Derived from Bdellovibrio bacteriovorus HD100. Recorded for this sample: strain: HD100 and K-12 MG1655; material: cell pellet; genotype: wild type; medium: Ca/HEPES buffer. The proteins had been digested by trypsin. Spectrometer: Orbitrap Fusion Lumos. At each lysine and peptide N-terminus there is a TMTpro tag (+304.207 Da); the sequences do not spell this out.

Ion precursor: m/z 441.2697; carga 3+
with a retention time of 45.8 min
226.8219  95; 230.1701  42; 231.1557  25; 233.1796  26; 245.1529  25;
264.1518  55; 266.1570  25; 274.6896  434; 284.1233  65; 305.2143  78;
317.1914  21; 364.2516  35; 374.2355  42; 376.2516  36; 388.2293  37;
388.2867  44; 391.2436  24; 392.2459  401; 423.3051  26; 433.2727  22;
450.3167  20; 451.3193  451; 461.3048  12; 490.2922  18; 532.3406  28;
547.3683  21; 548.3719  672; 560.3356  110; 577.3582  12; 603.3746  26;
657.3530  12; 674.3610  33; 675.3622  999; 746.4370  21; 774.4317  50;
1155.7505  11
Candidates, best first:
1) SPADVPK, 0.95
PTMs: only the fixed ones; Backbone bonds with an ion: 5 of 6; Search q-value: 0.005; From protein: Peptidase C39-like domain-containing protein (Bd1053, Q6MP16); Order not fixed by the main ion series: P2-A3
Assigned peaks:
y2²⁺: 274.69
internal-PAD: 284.12
cleaved tag: 305.21
a1: 364.25
b1: 392.25
y1: 451.32
a2: 461.30
a3: 532.34
y2: 548.37
b3: 560.34
b4-H2O: 657.35
b4: 675.36
a5: 746.44
b5: 774.43